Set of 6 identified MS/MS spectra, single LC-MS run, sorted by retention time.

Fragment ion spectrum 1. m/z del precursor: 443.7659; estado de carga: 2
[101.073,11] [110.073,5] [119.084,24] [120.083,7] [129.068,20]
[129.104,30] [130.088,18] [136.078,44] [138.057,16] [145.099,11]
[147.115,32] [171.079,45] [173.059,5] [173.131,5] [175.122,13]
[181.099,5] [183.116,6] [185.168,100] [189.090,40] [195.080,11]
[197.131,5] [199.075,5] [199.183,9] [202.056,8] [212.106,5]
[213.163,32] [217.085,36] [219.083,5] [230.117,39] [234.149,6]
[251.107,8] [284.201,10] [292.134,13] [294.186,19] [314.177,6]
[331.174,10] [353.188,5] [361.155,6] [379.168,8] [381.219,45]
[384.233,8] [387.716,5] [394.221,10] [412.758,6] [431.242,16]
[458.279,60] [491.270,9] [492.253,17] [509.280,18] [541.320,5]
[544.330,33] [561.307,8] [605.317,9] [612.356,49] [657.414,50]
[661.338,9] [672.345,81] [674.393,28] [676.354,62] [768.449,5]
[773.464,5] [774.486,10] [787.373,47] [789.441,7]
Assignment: TQIINAAR, 0.90
Assignments:
101.073 imm(Q)
175.122 y1
212.106 b2-H2O
230.117 b2
431.242 y4
544.330 y5
657.414 y6
768.449 y7-NH3

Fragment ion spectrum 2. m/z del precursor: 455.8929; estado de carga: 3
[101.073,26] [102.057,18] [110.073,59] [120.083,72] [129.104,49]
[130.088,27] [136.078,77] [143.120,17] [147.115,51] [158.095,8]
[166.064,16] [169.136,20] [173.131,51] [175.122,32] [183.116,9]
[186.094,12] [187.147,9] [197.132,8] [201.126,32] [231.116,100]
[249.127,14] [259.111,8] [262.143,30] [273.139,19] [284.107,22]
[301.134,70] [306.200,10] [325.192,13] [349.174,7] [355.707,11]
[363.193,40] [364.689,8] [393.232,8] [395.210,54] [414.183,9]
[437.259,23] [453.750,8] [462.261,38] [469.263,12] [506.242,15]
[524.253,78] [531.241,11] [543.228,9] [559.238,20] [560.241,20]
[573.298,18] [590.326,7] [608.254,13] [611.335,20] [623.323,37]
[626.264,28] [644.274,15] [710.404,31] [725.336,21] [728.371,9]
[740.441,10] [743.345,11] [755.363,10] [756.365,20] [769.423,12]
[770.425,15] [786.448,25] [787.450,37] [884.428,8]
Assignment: EFHETVVEGYR, 0.99
Assignments:
102.057 a1
110.073 imm(H)
120.083 imm(F)
136.078 imm(Y)
158.095 y1-NH3
175.122 y1
249.127 a2
259.111 b2-H2O
395.210 y3
414.183 b3
506.242 y4-H2O
524.253 y4
543.228 b4
623.323 y5
626.264 b5-H2O
644.274 b5
725.336 b6-H2O
743.345 b6

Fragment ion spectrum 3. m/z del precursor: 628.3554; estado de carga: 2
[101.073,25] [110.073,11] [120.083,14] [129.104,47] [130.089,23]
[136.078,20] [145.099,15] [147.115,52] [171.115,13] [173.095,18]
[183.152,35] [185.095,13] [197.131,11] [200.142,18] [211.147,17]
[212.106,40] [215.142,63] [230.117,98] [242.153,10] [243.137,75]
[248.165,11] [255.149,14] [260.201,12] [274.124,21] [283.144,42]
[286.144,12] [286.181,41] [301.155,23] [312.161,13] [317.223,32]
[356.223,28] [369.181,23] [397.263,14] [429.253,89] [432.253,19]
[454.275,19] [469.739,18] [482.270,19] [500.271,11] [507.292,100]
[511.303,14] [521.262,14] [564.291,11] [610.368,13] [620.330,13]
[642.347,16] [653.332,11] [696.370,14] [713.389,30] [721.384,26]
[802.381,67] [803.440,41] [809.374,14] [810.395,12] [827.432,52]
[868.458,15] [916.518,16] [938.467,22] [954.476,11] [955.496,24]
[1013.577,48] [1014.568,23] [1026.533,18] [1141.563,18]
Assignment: IEPLNQAEITK, 0.99
Assignments:
101.073 imm(Q)
129.104 y1-H2O
130.089 y1-NH3
147.115 y1
215.142 a2
243.137 b2
248.165 y2
507.292 y9++
653.332 int. PLNQAE
803.440 y7
916.518 y8
1013.577 y9

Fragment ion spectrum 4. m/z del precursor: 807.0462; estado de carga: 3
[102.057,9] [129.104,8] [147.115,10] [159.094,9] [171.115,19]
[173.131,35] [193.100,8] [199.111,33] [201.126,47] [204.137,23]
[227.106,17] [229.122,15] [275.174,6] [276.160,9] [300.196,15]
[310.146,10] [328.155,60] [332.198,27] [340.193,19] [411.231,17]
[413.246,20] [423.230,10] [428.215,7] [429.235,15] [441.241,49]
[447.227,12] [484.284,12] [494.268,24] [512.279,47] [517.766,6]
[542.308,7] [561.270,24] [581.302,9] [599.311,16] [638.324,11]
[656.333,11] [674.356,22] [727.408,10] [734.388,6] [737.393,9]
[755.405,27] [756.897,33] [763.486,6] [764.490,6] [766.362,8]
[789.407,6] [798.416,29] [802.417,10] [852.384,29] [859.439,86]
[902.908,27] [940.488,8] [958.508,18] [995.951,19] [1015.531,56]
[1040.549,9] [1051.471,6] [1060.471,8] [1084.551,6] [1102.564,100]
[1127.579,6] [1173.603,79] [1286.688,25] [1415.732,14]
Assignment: SIVEWTGDSDSDSPHSQTTIEK, 0.90
Assignments:
102.057 imm(E)
129.104 y1-H2O
147.115 y1
159.094 imm(W)
173.131 a2
201.126 b2
276.160 y2
300.196 b3
411.231 b4-H2O
766.362 y14++
789.407 y7-NH3
852.384 y16++
902.908 y17++
995.951 y18++
1040.549 y9
1051.471 y19-H2O++
1060.471 y19++
1127.579 y10
Probable co-eluting peptide: TPELASGVGQLNDGAGK (2+, m/z 807.42): b2 199.111, y2 204.137, y3 275.174, b3 328.155, y4 332.198, b4 441.241, y5 447.227, b5 512.279, y6 561.270, b6 599.311, b7 656.333, y7 674.356, b8 755.405, y8 802.417, y9 859.439, b10 940.488, y10 958.508, y11 1015.531, y12 1102.564, y13 1173.603, y14 1286.688, y15 1415.732

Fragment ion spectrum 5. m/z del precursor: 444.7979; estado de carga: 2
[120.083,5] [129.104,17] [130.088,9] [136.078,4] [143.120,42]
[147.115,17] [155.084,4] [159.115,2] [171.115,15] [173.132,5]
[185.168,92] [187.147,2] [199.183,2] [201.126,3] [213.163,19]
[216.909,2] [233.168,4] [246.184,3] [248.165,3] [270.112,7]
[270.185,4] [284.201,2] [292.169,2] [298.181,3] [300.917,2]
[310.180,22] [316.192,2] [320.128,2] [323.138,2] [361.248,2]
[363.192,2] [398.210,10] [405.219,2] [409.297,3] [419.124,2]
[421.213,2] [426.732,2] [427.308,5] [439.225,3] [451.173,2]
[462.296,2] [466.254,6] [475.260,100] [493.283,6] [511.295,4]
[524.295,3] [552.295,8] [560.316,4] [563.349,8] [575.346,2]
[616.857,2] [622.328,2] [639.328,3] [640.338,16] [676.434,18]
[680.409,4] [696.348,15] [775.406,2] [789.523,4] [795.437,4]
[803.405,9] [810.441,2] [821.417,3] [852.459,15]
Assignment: VLITTLTK, 0.99
Assignments:
129.104 y1-H2O
130.088 y1-NH3
147.115 y1
185.168 a2
213.163 b2
248.165 y2
298.181 int. ITT-H2O
316.192 int. ITT
361.248 y3
462.296 y4
563.349 y5
676.434 y6
789.523 y7
Probable co-eluting peptide: VIGLPGDKLEYK (3+, m/z 444.60): b3 270.185, y2 310.180, y3 439.225, y5 680.409, y6 795.437, y7 852.459

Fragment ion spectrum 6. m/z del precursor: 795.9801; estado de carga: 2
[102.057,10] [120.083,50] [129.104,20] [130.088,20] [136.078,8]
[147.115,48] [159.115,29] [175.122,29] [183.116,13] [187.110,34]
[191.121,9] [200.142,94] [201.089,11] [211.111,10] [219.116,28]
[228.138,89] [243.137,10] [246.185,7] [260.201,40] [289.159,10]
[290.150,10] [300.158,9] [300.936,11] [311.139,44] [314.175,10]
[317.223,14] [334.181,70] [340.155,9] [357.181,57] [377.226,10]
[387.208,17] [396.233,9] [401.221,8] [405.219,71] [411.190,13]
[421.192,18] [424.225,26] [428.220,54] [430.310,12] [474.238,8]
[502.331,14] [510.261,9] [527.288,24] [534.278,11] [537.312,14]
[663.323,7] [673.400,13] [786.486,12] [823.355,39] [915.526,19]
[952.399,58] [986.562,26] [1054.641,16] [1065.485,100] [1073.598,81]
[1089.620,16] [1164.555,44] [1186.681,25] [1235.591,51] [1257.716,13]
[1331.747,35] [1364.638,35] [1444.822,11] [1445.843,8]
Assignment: [-17.0265]-QAQLLALRPDLEIK, 0.90
Assignments:
102.057 imm(E)
129.104 y1-H2O
130.088 y1-NH3
147.115 y1
260.201 y2
311.139 b3
424.225 b4
502.331 y4
537.312 b5
1054.641 y9
1089.620 b10
1331.747 b12
Probable co-eluting peptide: SVFAISAEINELAVK (2+, m/z 795.95): b2 187.110, y2 246.185, y3 317.223, b3 334.181, b4 405.219, y4 430.310, y6 673.400, y7 786.486, y8 915.526, y9 986.562, y10 1073.598, y11 1186.681, y12 1257.716

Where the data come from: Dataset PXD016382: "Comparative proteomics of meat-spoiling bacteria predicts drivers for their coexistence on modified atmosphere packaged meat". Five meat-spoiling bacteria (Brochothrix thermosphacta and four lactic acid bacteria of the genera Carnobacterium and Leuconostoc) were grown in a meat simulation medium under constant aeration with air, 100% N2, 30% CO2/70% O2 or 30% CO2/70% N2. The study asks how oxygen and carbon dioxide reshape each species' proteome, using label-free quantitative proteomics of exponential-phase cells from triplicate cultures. Sample details: material: bacterial cells; medium: meat simulation medium; time: exponential growth phase. The protease here was trypsin. Instrument = Q Exactive HF-X; fragmentation = HCD.